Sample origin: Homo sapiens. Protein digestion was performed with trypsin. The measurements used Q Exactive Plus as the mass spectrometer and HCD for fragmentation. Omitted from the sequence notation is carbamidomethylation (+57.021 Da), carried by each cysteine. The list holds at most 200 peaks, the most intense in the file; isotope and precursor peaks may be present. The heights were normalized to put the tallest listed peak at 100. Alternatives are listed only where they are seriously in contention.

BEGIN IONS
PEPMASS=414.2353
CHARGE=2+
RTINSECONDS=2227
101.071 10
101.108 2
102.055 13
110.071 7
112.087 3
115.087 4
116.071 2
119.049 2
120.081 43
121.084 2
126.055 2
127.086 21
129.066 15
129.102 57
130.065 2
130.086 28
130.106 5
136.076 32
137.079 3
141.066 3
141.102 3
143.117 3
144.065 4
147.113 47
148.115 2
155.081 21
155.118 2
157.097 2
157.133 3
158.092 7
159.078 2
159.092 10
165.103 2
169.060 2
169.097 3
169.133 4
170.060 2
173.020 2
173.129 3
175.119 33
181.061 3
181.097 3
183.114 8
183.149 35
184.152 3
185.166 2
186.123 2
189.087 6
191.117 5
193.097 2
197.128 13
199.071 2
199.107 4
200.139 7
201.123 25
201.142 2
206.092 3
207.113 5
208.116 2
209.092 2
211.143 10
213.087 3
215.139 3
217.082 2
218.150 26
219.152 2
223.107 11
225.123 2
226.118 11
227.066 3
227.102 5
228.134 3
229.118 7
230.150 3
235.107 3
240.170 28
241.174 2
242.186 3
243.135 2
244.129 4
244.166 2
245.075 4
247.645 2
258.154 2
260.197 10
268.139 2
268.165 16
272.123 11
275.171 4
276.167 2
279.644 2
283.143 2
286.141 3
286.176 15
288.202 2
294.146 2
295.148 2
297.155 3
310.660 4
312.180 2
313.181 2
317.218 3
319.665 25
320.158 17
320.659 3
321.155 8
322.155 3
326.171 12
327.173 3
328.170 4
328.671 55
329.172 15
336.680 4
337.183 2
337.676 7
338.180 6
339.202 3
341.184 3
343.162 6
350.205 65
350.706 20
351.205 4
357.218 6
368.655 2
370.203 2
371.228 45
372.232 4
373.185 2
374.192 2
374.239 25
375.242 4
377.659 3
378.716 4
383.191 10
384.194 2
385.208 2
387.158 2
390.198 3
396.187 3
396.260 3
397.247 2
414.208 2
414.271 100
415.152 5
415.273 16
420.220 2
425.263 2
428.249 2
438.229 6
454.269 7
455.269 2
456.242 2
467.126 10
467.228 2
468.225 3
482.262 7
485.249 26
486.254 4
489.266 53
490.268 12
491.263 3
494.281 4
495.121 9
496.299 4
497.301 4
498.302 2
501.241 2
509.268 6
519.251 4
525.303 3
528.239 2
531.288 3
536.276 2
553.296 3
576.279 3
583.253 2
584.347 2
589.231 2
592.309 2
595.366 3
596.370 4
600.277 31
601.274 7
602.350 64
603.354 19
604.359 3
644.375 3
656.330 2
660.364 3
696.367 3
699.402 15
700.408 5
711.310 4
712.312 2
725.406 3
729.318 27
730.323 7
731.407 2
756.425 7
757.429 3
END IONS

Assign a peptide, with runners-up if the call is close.
AGPLDGVAK
Estimated confidence: near certain, 99%

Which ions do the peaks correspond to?
a2 (101.071), imm(K) (101.108), b2 (129.066), y1-H2O (129.102), y1-NH3 (130.086), y1-H2O iso1 (130.106), y1 (147.113), y1 iso1 (148.115), y2-H2O (200.139), y2-NH3 (201.123), y2-H2O iso1 (201.142), y2 (218.150), y2 iso1 (219.152), b3 (226.118), internal GVA (228.134), internal GPL (268.165), internal DGV (272.123), internal LDG (286.141), y3 (317.218), internal PLD (326.171), internal PLD iso1 (327.173), b4 (339.202), internal DGVA (343.162), y7^2 (350.205), y7^2 iso1 (350.706), y7^2 iso2 (351.205), y8-NH3^2 (370.203), y4 (374.239), y4 iso1 (375.242), y8^2 (378.716), internal GPLD (383.191), internal GPLD iso1 (384.194), internal LDGV (385.208), internal PLDGV (482.262), y5 (489.266), y5 iso1 (490.268), internal PLDGVA (553.296), b7-H2O (592.309), y6 (602.350), y6 iso1 (603.354), y6 iso2 (604.359), y7 (699.402), y7 iso1 (700.408), y8 (756.425), y8 iso1 (757.429)

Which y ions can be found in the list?
y1, y2, y3, y4, y5, y6, y7 and y8.

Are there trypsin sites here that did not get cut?
Missed sites: 0.

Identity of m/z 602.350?
The ion y6 gives the peak at m/z 602.350; it corresponds to the last 6 residues (LDGVAK), charge 1+.

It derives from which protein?
Single-minded homolog 2 (SIM2, Q14190), residues 70 to 78.